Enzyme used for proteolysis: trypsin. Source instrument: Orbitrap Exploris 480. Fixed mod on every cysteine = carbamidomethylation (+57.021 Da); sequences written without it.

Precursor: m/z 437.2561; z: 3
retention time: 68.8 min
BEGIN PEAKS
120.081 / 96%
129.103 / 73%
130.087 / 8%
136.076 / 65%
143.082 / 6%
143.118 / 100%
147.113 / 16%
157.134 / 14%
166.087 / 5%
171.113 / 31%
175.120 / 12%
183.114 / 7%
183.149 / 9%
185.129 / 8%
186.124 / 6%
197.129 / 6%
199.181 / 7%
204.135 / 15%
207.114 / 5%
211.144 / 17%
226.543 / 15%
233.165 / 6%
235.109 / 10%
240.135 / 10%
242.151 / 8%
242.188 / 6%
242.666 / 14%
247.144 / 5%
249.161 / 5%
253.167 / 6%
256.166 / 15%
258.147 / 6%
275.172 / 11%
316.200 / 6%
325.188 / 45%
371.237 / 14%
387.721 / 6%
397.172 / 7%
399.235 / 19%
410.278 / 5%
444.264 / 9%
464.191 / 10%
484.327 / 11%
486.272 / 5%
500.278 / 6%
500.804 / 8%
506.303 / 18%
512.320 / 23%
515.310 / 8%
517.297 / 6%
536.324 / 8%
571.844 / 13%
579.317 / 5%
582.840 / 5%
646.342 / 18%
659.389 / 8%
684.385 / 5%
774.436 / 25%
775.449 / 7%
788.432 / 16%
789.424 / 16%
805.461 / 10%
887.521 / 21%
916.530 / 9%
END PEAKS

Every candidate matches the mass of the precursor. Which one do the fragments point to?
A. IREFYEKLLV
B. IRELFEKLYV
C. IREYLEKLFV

B, peptide IRELFEKLYV.

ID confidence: secure
Peak assignments: 399.235 (b3); 512.320 (b4); 659.389 (b5); 788.432 (b6); 916.530 (b7); 515.310 (b8 2+); 253.167 (b2-NH3); 506.303 (b8-H2O 2+); 371.237 (a3); 484.327 (a4); 120.081 (imm. F); 136.076 (imm. Y)